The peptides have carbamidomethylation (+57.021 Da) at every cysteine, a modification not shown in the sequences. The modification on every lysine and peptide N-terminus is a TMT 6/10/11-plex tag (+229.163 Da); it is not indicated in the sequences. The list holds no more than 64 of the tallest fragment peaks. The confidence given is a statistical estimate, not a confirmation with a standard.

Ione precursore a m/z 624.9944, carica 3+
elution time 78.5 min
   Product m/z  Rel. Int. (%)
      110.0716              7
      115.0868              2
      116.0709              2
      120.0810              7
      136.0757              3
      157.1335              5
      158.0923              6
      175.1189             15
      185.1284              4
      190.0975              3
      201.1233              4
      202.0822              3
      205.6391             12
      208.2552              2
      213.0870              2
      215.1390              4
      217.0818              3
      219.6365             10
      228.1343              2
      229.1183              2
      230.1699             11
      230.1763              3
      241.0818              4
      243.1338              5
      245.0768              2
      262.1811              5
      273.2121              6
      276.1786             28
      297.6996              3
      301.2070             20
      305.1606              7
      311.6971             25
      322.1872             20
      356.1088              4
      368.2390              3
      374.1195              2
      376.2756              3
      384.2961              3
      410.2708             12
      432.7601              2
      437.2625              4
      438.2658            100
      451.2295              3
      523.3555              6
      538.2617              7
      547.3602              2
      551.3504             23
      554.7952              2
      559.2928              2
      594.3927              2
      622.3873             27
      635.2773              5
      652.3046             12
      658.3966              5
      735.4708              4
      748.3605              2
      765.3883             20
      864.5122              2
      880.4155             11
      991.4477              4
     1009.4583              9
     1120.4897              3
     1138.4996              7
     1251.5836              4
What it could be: {"AHLALEEDLNSEFR": "very strong, 99%"}
Error: +1.8 ppm | Backbone bonds with an ion: 13 of 13 | From protein: Transcriptional regulator ATRX (ATRX, P46100) | Residues: 405-418 | Residues the ladder does not order: none
Identified fragments: imm. H (110.0716); imm. F (120.0810); int. LA-CO (157.1335); y1-NH3 (158.0923); y1 (175.1189); int. LA (185.1284); int. DL-CO (201.1233); int. NS (202.0822); int. LE-CO (215.1390); int. SE (217.0818); b2++ (219.6365); int. LN (228.1343); int. DL (229.1183); tag ion (230.1699); int. LE (243.1338); int. ED (245.0768); a1 (273.2121); b3++ (276.1786); b1 (301.2070); y2-NH3 (305.1606); b4++ (311.6971); y2 (322.1872); int. EED-H2O (356.1088); b5++ (368.2390); int. EED (374.1195); a2 (410.2708); b6++ (432.7601); b2 (438.2658); y3 (451.2295); a3 (523.3555); y4 (538.2617); b3 (551.3504); b8++ (554.7952); a4 (594.3927); b4 (622.3873); y5-NH3 (635.2773); y5 (652.3046); b5 (735.4708); y6-NH3 (748.3605); y6 (765.3883); b6 (864.5122); y7 (880.4155); y8-H2O (991.4477); y8 (1009.4583); y9-H2O (1120.4897); y9 (1138.4996); y10 (1251.5836)

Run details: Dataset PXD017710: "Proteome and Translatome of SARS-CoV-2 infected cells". The sample derives from Homo sapiens. Proteins were subjected to digestion with trypsin. Instrument and fragmentation method: Q Exactive HF, HCD.